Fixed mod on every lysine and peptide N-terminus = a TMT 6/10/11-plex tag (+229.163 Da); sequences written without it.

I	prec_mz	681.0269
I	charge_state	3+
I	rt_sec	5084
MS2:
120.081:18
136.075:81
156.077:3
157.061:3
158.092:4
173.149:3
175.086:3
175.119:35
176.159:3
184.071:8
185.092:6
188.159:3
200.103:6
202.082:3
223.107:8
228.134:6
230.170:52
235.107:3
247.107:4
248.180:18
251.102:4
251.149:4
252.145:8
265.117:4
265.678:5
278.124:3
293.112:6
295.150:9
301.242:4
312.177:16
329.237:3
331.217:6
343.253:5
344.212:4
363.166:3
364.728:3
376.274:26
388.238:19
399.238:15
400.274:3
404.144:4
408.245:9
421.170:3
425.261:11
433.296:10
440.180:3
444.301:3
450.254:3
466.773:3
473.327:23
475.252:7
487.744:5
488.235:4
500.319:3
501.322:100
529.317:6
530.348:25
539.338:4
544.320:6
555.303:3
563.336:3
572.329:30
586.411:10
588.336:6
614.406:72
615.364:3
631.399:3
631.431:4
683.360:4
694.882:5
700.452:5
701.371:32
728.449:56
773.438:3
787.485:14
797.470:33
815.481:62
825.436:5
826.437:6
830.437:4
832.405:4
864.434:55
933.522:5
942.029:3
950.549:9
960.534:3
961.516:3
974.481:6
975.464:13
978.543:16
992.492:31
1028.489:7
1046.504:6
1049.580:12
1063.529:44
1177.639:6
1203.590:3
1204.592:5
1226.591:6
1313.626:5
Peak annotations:
- y1, 175.12
- y2, 312.18
- y3, 425.26
- y4, 572.33
- y5, 701.37
- y6, 864.43
- y7, 992.49
- y8, 1063.53
- y9, 1226.59
- y10, 1313.63
- b1, 331.22
- b2, 388.24
- b3, 501.32
- b4, 614.41
- b5, 728.45
- b6, 815.48
- b7, 978.54
- b8, 1049.58
- b9, 1177.64
- y1-NH3, 158.09
- y2-NH3, 295.15
- y4-NH3, 555.30
- y5-H2O, 683.36
- y7-H2O, 974.48
- y7-NH3, 975.46
- y7-H2O^2, 487.74
- y7-NH3^2, 488.24
- y8-NH3, 1046.50
- b6-H2O, 797.47
- b7-H2O, 960.53
- b7-NH3, 961.52
- a3, 473.33
- a4, 586.41
- a5, 700.45
- a6, 787.49
- a7, 950.55
- int(NS-H2O), 184.07
- int(AQ), 200.10
- int(NS), 202.08
- int(SY-CO), 223.11
- int(IN), 228.13
- int(YA), 235.11
- int(SY), 251.10
- int(LH), 251.15
- int(YE-CO), 265.12
- int(YE), 293.11
- int(YAQ), 363.17
- int(QYE), 421.17
- int(YEF), 440.18
- F immonium, 120.08
- Y immonium, 136.08
- whole tag, 230.17
First choice: TGLINSYAQYEFLHR, 99%
Mods: only the fixed ones; Formula: C91[13C]4H142N23[15N]O26; Calculated mass: 2040.0632 Da; Bond coverage: 14 of 14; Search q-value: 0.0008; Protein match: Tyrosine-protein phosphatase 69D (Ptp69D, P16620); Location: 1431-1445; Taxon: Drosophila melanogaster

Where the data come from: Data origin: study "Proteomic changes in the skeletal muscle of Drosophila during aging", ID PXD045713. Taxon: Drosophila melanogaster. Sample details: run type: fraction series; strain: w1118; material: thorax (skeletal muscle), male; mixed conditions: age 1 week and 8 weeks; fraction: 3. Enzyme: trypsin. Acquisition details: instrument Orbitrap Fusion, fragmentation HCD.